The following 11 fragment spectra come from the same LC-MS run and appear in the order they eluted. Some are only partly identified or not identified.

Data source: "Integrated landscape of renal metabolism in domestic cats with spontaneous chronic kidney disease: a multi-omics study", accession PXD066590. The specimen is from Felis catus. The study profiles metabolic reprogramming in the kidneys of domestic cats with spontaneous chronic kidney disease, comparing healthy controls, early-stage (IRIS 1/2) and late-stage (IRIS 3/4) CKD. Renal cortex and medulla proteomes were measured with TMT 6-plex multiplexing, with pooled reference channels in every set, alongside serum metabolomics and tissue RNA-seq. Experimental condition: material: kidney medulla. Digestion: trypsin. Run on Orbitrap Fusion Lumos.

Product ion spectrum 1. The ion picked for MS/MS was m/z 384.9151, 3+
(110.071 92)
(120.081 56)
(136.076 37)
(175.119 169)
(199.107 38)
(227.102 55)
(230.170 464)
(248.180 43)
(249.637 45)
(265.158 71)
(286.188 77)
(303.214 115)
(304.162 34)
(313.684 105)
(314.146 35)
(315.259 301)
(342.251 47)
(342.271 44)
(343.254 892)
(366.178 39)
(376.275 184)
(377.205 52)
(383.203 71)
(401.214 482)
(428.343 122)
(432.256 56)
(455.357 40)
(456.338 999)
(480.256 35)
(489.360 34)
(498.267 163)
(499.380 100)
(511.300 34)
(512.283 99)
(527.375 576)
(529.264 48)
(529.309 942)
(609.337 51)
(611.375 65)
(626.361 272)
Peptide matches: no confident match

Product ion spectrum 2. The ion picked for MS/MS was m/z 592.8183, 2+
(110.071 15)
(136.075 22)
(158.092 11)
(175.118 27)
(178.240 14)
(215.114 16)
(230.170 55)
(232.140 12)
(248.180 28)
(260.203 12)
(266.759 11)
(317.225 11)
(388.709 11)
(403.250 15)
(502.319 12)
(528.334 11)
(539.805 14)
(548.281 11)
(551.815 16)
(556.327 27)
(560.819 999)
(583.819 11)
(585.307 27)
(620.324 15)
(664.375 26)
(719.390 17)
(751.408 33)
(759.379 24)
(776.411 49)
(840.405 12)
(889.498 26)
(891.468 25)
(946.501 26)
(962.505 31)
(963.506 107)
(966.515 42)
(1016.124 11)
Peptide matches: {"[TMT6plex]-GM[Oxidation]SVYGLGR": "90%"}
Modifications: a TMT 6/10/11-plex tag on the N-terminus and oxidation on M2
Chemical formula: C48[13C]4H86N13[15N]O15S
Intensity explained: 75%
Source protein: Calponin (CNN3, A0ABI7Y7Y3)
Fragment matches: y1 = 175.12; y2 = 232.14; y6 = 664.38; y7 = 751.41; b4 = 620.32; b6 = 840.41; y1-17 = 158.09; y2-17 = 215.11; y5-17 = 548.28; b4-64 = 556.33; b5-64 = 719.39; b6-64 = 776.41; b7-64 = 889.50; p-64(2+) = 560.82; p-18(2+) = 583.82; imm Y = 136.08; tag ion = 230.17

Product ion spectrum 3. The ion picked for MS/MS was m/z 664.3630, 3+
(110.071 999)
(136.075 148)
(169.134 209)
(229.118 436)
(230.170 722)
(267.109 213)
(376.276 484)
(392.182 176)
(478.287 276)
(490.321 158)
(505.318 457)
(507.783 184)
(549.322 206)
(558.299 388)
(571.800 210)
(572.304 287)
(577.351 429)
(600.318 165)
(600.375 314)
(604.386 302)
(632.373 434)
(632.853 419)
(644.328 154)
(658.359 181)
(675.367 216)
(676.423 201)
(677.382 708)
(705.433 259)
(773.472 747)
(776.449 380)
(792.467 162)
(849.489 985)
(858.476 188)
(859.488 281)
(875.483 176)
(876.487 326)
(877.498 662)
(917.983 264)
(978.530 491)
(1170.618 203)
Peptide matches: no reliable match

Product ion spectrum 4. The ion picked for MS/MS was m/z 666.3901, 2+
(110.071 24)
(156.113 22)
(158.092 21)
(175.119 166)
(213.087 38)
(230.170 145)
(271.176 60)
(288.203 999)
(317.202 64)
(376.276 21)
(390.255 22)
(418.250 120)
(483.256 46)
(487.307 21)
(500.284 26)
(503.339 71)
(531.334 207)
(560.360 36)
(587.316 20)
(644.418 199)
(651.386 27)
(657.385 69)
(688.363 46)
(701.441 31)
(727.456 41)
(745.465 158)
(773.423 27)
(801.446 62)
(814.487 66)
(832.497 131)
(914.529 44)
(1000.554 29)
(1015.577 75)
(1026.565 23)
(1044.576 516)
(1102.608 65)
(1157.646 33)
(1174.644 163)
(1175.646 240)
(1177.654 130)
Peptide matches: {"[TMT6plex]-SSHFLRSLR": "50%"}
Fragment matches: y1 = 175.12; y2 = 288.20; y4 = 531.33; y5 = 644.42; y8 = 1015.58; b1 = 317.20; b4 = 688.36; b5 = 801.45; b7 = 1044.58; y1-17 = 158.09; y2-17 = 271.18; b7-18 = 1026.57; p-18(2+) = 657.39; imm H = 110.07; tag ion = 230.17

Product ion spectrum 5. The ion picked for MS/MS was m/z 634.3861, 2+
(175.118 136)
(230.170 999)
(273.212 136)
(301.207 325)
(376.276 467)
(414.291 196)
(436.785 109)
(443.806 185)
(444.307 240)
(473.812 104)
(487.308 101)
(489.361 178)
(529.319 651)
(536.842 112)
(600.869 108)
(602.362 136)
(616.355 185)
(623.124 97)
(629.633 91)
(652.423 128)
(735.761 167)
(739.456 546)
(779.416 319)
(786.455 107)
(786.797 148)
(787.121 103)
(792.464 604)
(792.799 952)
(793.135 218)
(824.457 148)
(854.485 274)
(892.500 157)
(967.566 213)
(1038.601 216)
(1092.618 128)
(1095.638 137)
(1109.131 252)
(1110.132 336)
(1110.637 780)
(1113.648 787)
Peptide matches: {"[TMT6plex]-ASVEYIK[TMT6plex]": "70%"}
Fragment matches: y1 = 376.28; y2 = 489.36; y3 = 652.42; y6 = 967.57; b1 = 301.21; b3 = 487.31; b4 = 616.36; b5 = 779.42; b6 = 892.50; a1 = 273.21; tag ion = 230.17

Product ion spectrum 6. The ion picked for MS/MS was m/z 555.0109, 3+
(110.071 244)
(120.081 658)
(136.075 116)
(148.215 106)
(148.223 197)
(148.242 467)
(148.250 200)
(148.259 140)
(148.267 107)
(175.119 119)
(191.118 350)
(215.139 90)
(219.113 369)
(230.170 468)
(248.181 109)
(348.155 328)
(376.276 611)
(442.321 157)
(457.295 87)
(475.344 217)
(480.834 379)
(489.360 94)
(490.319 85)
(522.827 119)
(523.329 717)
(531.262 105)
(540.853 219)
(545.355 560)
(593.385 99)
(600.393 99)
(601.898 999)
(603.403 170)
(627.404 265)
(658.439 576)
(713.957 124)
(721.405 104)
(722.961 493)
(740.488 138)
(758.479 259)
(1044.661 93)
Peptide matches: not identified

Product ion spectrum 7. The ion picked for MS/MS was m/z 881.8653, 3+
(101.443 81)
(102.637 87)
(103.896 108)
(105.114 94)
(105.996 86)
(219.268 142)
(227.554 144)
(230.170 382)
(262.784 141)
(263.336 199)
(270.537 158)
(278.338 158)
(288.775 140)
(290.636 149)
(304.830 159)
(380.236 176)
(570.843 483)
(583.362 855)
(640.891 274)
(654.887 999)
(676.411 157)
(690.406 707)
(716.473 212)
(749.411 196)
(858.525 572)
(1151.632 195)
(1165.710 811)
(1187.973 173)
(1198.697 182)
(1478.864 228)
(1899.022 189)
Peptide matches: {"[TMT6plex]-EK[TMT6plex]PQAAGPAAVPPLPAGSGLK[TMT6plex]": "90%"}
Modifications: a TMT 6/10/11-plex tag on the N-terminus, a TMT 6/10/11-plex tag on K2 and a TMT 6/10/11-plex tag on K21
Chemical formula: C112[13C]12H206N27[15N]3O32
Intensity explained: 61%
Source protein: Craniofacial development protein 1 (CFDP1, A0ABI7VZS2)
Fragment matches: y7 = 858.53; y10 = 1165.71; y10(2+) = 583.36; b2 = 716.47; b7(2+) = 570.84; b9(2+) = 654.89; b10(2+) = 690.41; b11 = 1478.86; tag ion = 230.17

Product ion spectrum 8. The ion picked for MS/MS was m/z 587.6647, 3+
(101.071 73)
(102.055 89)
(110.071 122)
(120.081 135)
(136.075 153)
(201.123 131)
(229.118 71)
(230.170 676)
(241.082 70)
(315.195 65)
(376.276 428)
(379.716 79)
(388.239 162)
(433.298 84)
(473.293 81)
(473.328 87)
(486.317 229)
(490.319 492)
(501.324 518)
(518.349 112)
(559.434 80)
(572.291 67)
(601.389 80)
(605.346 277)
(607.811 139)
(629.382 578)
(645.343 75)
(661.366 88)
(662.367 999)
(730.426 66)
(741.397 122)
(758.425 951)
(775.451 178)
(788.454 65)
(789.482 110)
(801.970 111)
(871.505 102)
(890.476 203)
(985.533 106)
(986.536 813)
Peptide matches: {"[TMT6plex]-ASLQELDLGDNK[TMT6plex]": "99%"}
Modifications: a TMT 6/10/11-plex tag on the N-terminus and a TMT 6/10/11-plex tag on K12
Chemical formula: C70[13C]8H131N17[15N]2O26
Intensity explained: 81%
Source protein: Ribonuclease inhibitor (RNH1, A0ABI7W5Q9)
Fragment matches: y1 = 376.28; y2 = 490.32; y3 = 605.35; y4 = 662.37; y5 = 775.45; y6 = 890.48; b2 = 388.24; b3 = 501.32; b4 = 629.38; b5 = 758.43; b6 = 871.51; b7 = 986.54; y2-17 = 473.29; y4-17 = 645.34; y5-17(2+) = 379.72; b5-17 = 741.40; a3 = 473.33; a4 = 601.39; a5 = 730.43; int(SL) = 201.12; int(LD) = 229.12; imm Q = 101.07; imm E = 102.06; tag ion = 230.17

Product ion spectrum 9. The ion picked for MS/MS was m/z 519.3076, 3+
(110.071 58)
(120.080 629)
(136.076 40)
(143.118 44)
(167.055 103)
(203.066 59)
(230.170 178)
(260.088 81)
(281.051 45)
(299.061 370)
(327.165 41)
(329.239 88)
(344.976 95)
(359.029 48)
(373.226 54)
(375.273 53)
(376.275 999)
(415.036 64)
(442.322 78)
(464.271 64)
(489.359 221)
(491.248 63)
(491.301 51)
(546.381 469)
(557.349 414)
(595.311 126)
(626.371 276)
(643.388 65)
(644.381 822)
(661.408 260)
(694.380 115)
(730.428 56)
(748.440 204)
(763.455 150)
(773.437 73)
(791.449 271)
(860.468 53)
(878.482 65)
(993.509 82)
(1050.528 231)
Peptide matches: not identified

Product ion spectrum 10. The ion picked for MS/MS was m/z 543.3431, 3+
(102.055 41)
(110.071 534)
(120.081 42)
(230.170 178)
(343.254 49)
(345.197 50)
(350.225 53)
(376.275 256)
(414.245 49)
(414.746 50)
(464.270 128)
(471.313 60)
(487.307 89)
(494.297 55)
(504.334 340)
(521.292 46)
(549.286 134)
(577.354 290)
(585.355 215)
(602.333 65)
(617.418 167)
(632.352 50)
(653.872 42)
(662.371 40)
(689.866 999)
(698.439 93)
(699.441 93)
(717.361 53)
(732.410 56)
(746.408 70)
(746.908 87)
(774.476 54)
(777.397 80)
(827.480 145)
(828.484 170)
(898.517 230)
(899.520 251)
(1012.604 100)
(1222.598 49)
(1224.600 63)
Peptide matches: {"[TMT6plex]-IQNLEALLQK[TMT6plex]": "99%"}
Modifications: a TMT 6/10/11-plex tag on the N-terminus and a TMT 6/10/11-plex tag on K10
Chemical formula: C68[13C]8H132N16[15N]2O20
Intensity explained: 38%
Source protein: Early endosome antigen 1 (EEA1, A0ABI7XHW7)
Fragment matches: y1 = 376.28; y2 = 504.33; y3 = 617.42; b1 = 343.25; b2 = 471.31; b3 = 585.36; b4 = 698.44; b5 = 827.48; b6 = 898.52; y2-17 = 487.31; imm E = 102.06; tag ion = 230.17; b6+i = 899.52

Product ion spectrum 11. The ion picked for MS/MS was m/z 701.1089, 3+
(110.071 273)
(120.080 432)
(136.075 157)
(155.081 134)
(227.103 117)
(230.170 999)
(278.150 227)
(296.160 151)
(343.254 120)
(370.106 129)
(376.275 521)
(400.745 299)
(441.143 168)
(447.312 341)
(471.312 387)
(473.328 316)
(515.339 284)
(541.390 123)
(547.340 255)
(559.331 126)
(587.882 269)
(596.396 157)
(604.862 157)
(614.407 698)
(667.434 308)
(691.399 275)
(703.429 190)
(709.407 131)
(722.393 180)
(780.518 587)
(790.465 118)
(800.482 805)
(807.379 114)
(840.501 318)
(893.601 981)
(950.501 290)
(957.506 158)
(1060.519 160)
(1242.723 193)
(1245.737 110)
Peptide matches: unassigned